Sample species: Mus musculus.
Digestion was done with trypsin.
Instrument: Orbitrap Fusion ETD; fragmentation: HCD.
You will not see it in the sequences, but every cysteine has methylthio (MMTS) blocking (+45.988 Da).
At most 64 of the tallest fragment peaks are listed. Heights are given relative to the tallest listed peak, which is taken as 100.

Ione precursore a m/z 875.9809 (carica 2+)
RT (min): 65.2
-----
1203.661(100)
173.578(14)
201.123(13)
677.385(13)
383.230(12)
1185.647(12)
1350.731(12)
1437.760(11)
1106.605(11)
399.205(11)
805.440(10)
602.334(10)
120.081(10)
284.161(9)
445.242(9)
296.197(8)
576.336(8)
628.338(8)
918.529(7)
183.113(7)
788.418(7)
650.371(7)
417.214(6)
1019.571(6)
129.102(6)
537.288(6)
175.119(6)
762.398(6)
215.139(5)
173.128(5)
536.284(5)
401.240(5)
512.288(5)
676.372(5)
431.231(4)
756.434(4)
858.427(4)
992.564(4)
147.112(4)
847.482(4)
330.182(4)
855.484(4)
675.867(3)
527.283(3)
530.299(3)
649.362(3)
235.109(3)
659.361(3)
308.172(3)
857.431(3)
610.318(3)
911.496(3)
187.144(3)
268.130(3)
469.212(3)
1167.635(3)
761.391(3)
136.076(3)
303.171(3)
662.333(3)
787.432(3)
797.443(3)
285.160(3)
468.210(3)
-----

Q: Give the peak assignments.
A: 147.112 = y1 +K | 576.336 = y6 | 677.385 = y7 +T | 805.440 = y8 +Q | 918.529 = y9 +L | 1019.571 = y10 +T | 1106.605 = y11 +S | 1203.661 = y12 +P | 602.334 = y12(2+) | 1350.731 = y13 +F | 675.867 = y13(2+) | 1437.760 = y14 +S | 201.123 = b2 +VT | 401.240 = b4 +LS | 129.102 = y1-H2O | 787.432 = y8-H2O | 788.418 = y8-NH3 | 1185.647 = y12-H2O | 183.113 = b2-H2O | 296.197 = b3-H2O | 383.230 = b4-H2O | 530.299 = b5-H2O | 173.128 = a2 | 187.144 = TL-CO internal | 215.139 = TL internal | 235.109 = SF internal | 445.242 = LSFP internal | 527.283 = PSTLQ internal | 120.081 = Imm-F | 676.372 = y13(2+)+i

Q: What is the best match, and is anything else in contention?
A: VTLSFPSTLQTGTGTLK (almost certain)

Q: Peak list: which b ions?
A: b2 and b4.

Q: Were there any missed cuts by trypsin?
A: None.

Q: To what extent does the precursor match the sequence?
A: The calculated m/z comes out at 875.9829, for an error of -2.3 ppm.